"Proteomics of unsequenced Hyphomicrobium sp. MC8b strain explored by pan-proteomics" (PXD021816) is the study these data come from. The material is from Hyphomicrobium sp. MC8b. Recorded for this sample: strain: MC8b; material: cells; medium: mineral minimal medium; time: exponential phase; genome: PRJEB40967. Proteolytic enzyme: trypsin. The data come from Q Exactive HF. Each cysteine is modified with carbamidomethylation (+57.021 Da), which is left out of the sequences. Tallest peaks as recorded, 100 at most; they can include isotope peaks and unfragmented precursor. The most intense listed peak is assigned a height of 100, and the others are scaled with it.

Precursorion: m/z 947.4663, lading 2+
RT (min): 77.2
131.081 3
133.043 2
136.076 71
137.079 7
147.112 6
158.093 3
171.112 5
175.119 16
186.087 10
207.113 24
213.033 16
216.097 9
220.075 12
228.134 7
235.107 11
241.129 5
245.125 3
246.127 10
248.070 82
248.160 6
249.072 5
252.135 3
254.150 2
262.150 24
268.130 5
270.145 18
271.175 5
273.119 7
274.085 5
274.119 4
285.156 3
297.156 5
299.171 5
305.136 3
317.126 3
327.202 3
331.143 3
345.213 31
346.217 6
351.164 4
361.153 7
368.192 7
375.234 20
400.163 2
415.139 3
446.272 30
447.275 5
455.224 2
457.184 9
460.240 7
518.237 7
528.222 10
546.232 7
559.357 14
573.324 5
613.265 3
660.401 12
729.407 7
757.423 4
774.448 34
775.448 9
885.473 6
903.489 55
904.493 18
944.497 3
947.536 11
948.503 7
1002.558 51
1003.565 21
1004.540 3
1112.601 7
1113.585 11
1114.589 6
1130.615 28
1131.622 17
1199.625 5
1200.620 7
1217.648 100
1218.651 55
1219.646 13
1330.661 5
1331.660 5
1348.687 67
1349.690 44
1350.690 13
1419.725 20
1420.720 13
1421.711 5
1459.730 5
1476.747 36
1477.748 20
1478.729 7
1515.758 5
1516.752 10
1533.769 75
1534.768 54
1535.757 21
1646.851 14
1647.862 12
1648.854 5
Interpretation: SCIGGAMSQVENTLALSR (0.99)
Calculated mass: 1892.9084 Da | Precursor error: +5.1 ppm | Bonds covered: 16 of 17 | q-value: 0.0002 | Protein: Cytochrome P450 (HYPDE_37808, N0B876) | Location: 399-416 | Neutral mass: 1892.918 Da
Annotation: y1 at 175.119 | y2 at 262.150 | y3 at 375.234 | y4 at 446.272 | y5 at 559.357 | y6 at 660.401 | y7 at 774.448 | y8 at 903.489 | y9 at 1002.558 | y10 at 1130.615 | y11 at 1217.648 | y12 at 1348.687 | y13 at 1419.725 | y14 at 1476.747 | y15 at 1533.769 | y16 at 1646.851 | b2 at 248.070 | b3 at 361.153 | b6 at 546.232 | y1-17 at 158.093 | y2-17 at 245.125 | y7-17 at 757.423 | y8-18 at 885.473 | y10-18 at 1112.601 | y10-17 at 1113.585 | y11-17 at 1200.620 | y14-17 at 1459.730 | y15-18 at 1515.758 | y15-17 at 1516.752 | b4-18 at 400.163 | b5-18 at 457.184 | b6-18 at 528.222 | a2 at 220.075 | a6 at 518.237 | internal IG at 171.112 | internal GGA at 186.087 | internal SQ at 216.097 | internal QV at 228.134 | internal IGGA at 299.171 | internal GGAM at 317.126 | internal CIG at 331.143 | immonium C(cam) at 133.043 | b2 13C at 249.072 | y4 13C at 447.275 | y7 13C at 775.448 | y8 13C at 904.493 | y9 13C at 1003.565 | y10-17 13C at 1114.589 | y10 13C at 1131.622 | y11 13C at 1218.651 | y11 13C2 at 1219.646 | y12 13C at 1349.690 | y12 13C2 at 1350.690 | y13 13C at 1420.720 | y14 13C at 1477.748 | y15 13C at 1534.768 | y16 13C at 1647.862 | y16 13C2 at 1648.854